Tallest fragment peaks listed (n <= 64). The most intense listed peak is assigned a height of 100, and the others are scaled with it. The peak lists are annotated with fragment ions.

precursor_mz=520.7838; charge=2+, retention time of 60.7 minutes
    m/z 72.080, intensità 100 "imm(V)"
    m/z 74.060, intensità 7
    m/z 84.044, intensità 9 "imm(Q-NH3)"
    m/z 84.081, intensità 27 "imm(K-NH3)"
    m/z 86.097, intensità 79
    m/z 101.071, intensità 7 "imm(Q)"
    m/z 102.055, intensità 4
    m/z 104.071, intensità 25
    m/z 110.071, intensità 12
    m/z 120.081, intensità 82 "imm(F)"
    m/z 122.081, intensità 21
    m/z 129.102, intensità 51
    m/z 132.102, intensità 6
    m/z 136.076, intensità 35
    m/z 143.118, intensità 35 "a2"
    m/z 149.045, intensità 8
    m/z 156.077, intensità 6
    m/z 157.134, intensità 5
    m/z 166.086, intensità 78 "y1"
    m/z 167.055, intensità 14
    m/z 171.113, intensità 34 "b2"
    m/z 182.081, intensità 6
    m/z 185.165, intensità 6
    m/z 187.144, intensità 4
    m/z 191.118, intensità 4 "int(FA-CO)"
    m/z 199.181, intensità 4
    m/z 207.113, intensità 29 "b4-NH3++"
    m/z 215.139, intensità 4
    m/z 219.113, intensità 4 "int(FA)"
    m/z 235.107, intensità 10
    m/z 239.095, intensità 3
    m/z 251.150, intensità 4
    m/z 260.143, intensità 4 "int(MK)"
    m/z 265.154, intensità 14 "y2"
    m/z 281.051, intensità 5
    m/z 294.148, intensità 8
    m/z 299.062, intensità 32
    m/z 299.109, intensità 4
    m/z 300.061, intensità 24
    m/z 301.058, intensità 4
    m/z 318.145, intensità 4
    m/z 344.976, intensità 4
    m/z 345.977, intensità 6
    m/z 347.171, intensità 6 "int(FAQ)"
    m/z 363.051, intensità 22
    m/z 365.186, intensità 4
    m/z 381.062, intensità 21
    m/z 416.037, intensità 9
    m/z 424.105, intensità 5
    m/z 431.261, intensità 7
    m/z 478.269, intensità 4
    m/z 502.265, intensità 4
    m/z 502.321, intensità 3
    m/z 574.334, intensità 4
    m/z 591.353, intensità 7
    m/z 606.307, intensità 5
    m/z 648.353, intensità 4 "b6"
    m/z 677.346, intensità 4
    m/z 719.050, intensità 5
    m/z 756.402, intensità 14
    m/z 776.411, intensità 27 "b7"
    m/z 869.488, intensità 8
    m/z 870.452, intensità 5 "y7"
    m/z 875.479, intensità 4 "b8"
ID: VAMKFAQVF [0.95]
Modified residues: none; Formula: C50H77N11O11S; Monoisotopic mass: 1039.5525 Da; Precursor mass error: +0.6 ppm; Matched intensity: 47%; Cleavages seen: 4 of 8; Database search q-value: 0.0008; Source protein: Sterol O-acyltransferase 1 (SOAT1, P35610); Residues: 323-331; Species: Homo sapiens; Neutral mass: 1039.553 Da; Order not fixed by the main ion series: V1-A2, M3-A6

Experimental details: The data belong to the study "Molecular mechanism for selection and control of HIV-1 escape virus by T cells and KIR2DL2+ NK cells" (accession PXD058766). Organisms in this study: Homo sapiens and Human immunodeficiency virus 1. Experimental condition: strain: CD4.221-C*12:02; material: B lymphoblastoid cells; treatment: HIV-1 NL4-3 PolV472A infection; genotype: virus Pol V472A mutant; time: 3 days post infection; extract: HLA class I peptides (W6/32 immunoprecipitation); fraction: odd fraction pool. Data were acquired on peptides that had not been treated with a protease. The mass spectrometer was Q Exactive HF.